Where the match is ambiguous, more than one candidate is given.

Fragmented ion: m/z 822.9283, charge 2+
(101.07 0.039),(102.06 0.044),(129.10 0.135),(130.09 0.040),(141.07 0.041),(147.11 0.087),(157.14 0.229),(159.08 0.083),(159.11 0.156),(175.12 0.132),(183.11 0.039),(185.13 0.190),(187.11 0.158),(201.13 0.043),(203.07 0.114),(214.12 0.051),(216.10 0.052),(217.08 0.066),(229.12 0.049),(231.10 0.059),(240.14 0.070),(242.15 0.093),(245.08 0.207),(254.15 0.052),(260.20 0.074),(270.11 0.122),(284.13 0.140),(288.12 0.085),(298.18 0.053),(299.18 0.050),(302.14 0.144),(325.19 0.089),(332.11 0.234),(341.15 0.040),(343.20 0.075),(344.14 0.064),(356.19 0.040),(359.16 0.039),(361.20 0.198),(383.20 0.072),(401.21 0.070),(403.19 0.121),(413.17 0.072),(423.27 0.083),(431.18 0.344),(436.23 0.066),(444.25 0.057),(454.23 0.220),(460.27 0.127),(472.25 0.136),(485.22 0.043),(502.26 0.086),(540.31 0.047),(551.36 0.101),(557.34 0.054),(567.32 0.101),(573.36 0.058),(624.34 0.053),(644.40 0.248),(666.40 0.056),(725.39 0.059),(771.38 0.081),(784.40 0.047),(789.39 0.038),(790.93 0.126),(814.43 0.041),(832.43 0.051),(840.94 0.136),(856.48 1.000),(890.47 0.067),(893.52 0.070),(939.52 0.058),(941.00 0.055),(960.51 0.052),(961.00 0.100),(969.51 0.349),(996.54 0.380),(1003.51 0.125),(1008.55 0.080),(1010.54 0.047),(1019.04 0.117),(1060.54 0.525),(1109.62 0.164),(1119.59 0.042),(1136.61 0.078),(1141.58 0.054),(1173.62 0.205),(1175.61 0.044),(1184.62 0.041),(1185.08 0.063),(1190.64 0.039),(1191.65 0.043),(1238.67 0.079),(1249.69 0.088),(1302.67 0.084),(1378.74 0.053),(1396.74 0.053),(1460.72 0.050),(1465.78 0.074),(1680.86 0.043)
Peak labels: 175.12 (y1), 361.20 (y2), 460.27 (y3), 573.36 (y4), 644.40 (y5), 856.48 (y7), 1003.51 (y8), 502.26 (y8++), 1060.54 (y9), 1173.62 (y10), 1302.67 (y11), 185.13 (b2), 242.15 (b3), 343.20 (b4), 472.25 (b5), 789.39 (b8), 939.52 (y8-CH4SO), 996.54 (y9-CH4SO), 1109.62 (y10-CH4SO), 1238.67 (y11-CH4SO), 1396.74 (y13-CH4SO), 325.19 (b4-H2O), 454.23 (b5-H2O), 567.32 (b6-H2O), 624.34 (b7-H2O), 725.39 (b8-CH4SO), 771.38 (b8-H2O), 157.14 (a2), 444.25 (a5), 790.93 (p-CH4SO++), 814.43 (p-NH3++), 270.11 (int GTE-H2O), 284.13 (int PDA), 288.12 (int GTE), 401.21 (int LGTE), 102.06 (imm(E))
Best candidate: ALGTELGM[+15.9949]PDALVWR (probable)
Chemical formula: C73H117N19O22S
Calculated mass: 1643.8341 Da
Mass error: +4.8 ppm
Bonds covered: 12 of 14
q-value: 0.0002
Taxon: Carnobacterium maltaromaticum
Stretches of unproven order: A1-L2, P9-D10
Probable co-eluting peptide: VSDEVGTVNTSELQDNIDKYLK/3 at m/z 823.09, with 147.11 (y1), 187.11 (b2), 260.20 (y2), 302.14 (b3), 423.27 (y3), 431.18 (b4), 551.36 (y4), 893.52 (y7), 1008.55 (y8), 1136.61 (y9), 1249.69 (y10), 1378.74 (y11), 1465.78 (y12), 1680.86 (y14)

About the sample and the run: Sample conditions: material: bacterial cells; medium: meat simulation medium; time: exponential growth phase. The peptides come from proteins digested with trypsin. Note that the data were acquired on Q Exactive HF-X with HCD fragmentation.